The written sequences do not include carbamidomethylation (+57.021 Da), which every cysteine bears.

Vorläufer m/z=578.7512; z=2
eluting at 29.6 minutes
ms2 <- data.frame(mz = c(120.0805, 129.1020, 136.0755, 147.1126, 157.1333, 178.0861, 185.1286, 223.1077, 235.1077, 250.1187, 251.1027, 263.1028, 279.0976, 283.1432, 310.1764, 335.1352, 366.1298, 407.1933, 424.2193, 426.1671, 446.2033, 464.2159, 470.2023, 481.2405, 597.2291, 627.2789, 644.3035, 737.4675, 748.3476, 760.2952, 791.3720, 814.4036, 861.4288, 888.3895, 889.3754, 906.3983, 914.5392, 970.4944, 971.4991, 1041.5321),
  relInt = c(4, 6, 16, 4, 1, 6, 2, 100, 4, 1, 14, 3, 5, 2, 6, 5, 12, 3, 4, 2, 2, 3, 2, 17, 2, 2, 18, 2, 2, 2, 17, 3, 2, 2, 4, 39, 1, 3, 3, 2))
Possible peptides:
  SYDFYGNYK, 0.99
Modifications: none | Molecular formula: C55H69N11O17 | Mass error: +0.5 ppm | Intensity explained: 88% | Bonds covered: 7 of 8 | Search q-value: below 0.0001 | Observed mass: 1155.488 Da | Stretches of unproven order: S1-Y2
Fragment annotation: y1 147.1126; y2 310.1764; y3 424.2193; y4 481.2405; y5 644.3035; y6 791.3720; y7 906.3983; b2 251.1027; b3 366.1298; y1-18 129.1020; y3-17 407.1933; y4-17 464.2159; y5-17 627.2789; y7-18 888.3895; y7-17 889.3754; a2 223.1077; DF-28 internal 235.1077; DF internal 263.1028; YD internal 279.0976; YGN internal 335.1352; YDF internal 426.1671; immonium F 120.0805; immonium Y 136.0755

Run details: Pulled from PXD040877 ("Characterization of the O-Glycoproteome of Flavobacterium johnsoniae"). In terms of species, the sample is from Flavobacterium johnsoniae UW101. Sample conditions: strain: UW101; extract: SDS-PAGE gel bands, trypsin digest. The protein sample was treated with trypsin for digestion. Instrument of acquisition: Orbitrap Fusion Lumos.